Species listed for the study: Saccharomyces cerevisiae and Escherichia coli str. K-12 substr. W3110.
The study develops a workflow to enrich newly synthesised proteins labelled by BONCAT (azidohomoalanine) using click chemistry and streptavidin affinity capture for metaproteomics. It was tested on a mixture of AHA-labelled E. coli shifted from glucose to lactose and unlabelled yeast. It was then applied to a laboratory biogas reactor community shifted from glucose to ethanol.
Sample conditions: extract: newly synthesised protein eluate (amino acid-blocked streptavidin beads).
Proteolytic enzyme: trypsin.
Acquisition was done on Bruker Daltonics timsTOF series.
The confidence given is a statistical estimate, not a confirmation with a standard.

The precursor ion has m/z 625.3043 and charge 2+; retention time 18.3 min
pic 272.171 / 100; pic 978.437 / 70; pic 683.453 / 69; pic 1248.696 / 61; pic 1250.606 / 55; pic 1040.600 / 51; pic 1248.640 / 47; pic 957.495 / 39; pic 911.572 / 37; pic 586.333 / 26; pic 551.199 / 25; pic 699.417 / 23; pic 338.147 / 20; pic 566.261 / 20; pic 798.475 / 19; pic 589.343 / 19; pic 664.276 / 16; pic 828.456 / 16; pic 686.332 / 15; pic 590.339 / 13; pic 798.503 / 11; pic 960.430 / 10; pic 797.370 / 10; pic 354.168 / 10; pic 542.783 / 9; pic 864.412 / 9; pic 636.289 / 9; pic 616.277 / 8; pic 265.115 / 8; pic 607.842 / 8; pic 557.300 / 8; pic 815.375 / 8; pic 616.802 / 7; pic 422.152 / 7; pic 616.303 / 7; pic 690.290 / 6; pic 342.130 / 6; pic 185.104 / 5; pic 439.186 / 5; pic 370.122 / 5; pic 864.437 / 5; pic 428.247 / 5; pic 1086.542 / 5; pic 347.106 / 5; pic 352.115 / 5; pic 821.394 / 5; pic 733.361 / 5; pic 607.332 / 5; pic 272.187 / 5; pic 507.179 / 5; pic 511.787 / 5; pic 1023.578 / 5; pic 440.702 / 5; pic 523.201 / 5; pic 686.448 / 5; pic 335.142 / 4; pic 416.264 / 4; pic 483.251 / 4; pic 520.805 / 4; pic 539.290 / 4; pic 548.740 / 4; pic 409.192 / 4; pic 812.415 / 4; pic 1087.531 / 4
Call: YEEELAKDPR
How sure: very strong
Mods: none
Calculated monoisotopic mass: 1248.5986 Da
Precursor error: -3.7 ppm
Matched intensity: 37%
Cleavages seen: 6 of 9
From protein: Maltose/maltodextrin-binding periplasmic protein (malE, P0AEY0)
Neutral mass: 1248.594 Da
Termini: one end was not made by the enzyme
Peak assignments: 272.17 (y2), 978.44 (b8), 957.50 (y8), 586.33 (y5), 551.20 (b4), 699.42 (y6), 664.28 (b5), 828.46 (y7), 960.43 (b8-H2O), 636.29 (a5), 265.12 (a2), 616.80 (p-NH3 2+), 422.15 (b3), 616.30 (p-H2O 2+), 428.25 (LAKD internal), 1086.54 (y9), 523.20 (a4)